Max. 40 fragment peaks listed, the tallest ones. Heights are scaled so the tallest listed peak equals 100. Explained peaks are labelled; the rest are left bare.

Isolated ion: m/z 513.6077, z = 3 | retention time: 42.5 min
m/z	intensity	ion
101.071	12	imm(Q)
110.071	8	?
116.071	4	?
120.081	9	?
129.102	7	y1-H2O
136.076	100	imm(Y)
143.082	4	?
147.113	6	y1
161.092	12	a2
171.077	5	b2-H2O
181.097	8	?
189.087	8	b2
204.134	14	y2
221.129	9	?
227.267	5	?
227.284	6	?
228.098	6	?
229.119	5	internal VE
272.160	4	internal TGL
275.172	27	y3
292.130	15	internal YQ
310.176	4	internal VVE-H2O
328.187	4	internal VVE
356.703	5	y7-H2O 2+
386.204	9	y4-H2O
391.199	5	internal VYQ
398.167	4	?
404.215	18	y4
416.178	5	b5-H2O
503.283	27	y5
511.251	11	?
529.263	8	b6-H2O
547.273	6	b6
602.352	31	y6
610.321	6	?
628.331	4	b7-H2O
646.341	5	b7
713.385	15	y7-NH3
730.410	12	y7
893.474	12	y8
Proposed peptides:
#1 TSSTGLVYQVVEAGK	firm, 99%
Modifications: none; Chemical formula: C67H111N17O24; Mass error: +1.6 ppm; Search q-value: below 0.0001; Precursor neutral mass: 1537.801 Da; Order not fixed by the main ion series: T1-S2, S3-L6

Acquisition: Protein cleavage by trypsin. Fragmented using HCD.